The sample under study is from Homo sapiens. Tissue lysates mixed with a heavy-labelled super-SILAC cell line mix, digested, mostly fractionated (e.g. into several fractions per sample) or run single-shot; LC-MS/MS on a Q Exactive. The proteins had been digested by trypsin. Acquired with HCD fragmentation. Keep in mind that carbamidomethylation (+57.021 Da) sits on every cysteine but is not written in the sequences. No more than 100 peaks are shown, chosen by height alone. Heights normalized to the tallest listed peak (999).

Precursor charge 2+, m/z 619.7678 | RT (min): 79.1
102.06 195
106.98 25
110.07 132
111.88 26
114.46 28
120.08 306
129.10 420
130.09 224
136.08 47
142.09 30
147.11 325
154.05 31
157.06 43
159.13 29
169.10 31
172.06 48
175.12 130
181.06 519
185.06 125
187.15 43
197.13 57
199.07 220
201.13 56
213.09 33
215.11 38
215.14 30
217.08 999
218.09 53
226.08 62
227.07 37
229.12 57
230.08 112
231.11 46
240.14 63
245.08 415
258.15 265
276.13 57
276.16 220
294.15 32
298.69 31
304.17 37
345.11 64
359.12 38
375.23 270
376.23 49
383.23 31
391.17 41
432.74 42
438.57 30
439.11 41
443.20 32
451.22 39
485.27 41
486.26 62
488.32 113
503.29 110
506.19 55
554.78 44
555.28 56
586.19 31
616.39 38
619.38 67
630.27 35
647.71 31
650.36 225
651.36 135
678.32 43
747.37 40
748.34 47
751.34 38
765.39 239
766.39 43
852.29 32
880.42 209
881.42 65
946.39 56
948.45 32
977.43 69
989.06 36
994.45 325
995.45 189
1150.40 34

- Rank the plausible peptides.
    DENDDFQVEK - 99%

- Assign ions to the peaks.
  imm(E) at 102.06, imm(F) at 120.08, y1-H2O at 129.10, y1-NH3 at 130.09, y1 at 147.11, internal VE-CO at 201.13, a2 at 217.08, a2 M+1 at 218.09, b2-H2O at 227.07, internal VE at 229.12, internal ND at 230.08, b2 at 245.08, y2-H2O at 258.15, y2 at 276.16, internal NDD at 345.11, b3 at 359.12, y3 at 375.23, y3 M+1 at 376.23, internal DFQ at 391.17, y4-H2O at 485.27, y4-NH3 at 486.26, y4 at 503.29, internal DDFQ at 506.19, y5 at 650.36, y5 M+1 at 651.36, y6-H2O at 747.37, y6 at 765.39, y6 M+1 at 766.39, y7 at 880.42, y7 M+1 at 881.42, y8-NH3 at 977.43, y8 at 994.45, y8 M+1 at 995.45

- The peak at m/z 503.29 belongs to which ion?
  The peak at m/z 503.29 belongs to y4, i.e. the last 4 residues (QVEK), charge 1+.

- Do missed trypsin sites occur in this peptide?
  The peptide contains none.